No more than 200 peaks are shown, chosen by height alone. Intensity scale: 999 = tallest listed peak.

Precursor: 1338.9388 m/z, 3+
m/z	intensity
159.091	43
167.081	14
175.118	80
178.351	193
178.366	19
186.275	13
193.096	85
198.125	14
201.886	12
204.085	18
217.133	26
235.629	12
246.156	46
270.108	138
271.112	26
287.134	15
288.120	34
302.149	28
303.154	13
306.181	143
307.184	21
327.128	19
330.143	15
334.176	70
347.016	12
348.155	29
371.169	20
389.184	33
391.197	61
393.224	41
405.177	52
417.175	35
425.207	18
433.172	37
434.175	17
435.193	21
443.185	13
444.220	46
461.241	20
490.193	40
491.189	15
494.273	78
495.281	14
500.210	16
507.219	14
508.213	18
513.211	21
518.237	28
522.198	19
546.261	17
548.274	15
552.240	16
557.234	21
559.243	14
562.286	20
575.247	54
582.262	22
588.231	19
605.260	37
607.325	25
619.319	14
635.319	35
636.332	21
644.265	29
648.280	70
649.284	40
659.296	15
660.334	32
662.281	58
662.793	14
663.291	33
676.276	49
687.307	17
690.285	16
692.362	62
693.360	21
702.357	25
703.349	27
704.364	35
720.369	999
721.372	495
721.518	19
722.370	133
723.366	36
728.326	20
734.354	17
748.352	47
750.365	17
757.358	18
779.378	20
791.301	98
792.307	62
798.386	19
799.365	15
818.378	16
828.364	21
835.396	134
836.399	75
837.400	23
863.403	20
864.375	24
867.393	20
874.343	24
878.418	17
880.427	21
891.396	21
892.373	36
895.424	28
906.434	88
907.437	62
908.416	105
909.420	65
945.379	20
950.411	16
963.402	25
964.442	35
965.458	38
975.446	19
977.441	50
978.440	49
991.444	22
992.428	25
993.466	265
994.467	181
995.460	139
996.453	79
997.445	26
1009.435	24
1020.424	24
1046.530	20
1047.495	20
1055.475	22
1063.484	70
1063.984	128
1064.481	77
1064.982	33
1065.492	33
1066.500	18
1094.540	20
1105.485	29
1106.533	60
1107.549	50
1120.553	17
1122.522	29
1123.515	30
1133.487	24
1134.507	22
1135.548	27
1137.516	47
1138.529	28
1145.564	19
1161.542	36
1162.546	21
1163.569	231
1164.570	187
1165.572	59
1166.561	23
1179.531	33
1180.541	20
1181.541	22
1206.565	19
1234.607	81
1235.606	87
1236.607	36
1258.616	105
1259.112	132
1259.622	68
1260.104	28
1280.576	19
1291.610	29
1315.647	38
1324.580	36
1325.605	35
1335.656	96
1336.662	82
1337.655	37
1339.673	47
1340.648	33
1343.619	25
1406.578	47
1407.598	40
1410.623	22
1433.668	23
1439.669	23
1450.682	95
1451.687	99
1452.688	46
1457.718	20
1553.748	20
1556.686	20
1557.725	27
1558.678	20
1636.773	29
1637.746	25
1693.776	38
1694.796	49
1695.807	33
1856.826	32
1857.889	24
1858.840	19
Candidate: (+57.02)-YLGPFSGESPSYLTGEFPGDYGWDTAGLSADPETFAR (more likely than not, 70%)
Labelled peaks: 159.091 is W immonium, 175.118 is y1, 193.096 is a1, 246.156 is y2, 270.108 is internal PGD, 271.112 is internal PGD iso1, 288.120 is internal TGE, 302.149 is internal GPF, 303.154 is internal GPF iso1, 306.181 is a2, 307.184 is a2 iso1, 330.143 is internal PSY-H2O, 334.176 is b2, 348.155 is internal PSY, 389.184 is internal GPFS, 391.197 is b3, 393.224 is y3, 417.175 is internal FPGD, 433.172 is internal PGDY, 434.175 is internal PGDY iso1, 461.241 is internal PSYL, 490.193 is internal PGDYG, 494.273 is y4, 522.198 is internal DYGW, 562.286 is internal PSYLT, 605.260 is internal PFSGES, 607.325 is a5, 635.319 is b5, 676.276 is internal PGDYGW, 702.357 is y6-H2O, 720.369 is y6, 721.372 is y6 iso1, 722.370 is y6 iso2, 779.378 is b7, 835.396 is y7, 836.399 is y7 iso1, 837.400 is y7 iso2, 906.434 is y8, 907.437 is y8 iso1, 908.416 is b8, 909.420 is b8 iso1, 975.446 is y9-H2O, 977.441 is b9-H2O, 978.440 is b9-H2O iso1, 993.466 is y9, 994.467 is y9 iso1, 1063.484 is y20^2+, 1063.984 is y20^2+ iso1, 1064.481 is y20^2+ iso2, 1064.982 is y20^2+ iso3, 1145.564 is y11-H2O, 1163.569 is y11, 1164.570 is y11 iso1, 1165.572 is y11 iso2, 1179.531 is b11, 1180.541 is b11 iso1, 1181.541 is b11 iso2, 1234.607 is y12, 1235.606 is y12 iso1, 1236.607 is y12 iso2, 1280.576 is y24^2+, 1324.580 is b12-H2O, 1335.656 is y13, 1336.662 is y13 iso1, 1337.655 is y13 iso2, 1433.668 is y14-NH3, 1450.682 is y14, 1451.687 is y14 iso1, 1452.688 is y14 iso2, 1636.773 is y15, 1693.776 is y16

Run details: Organism(s): Arabidopsis thaliana. Cleavage enzyme: trypsin. Fragmentation: HCD; instrument: Orbitrap Fusion Lumos.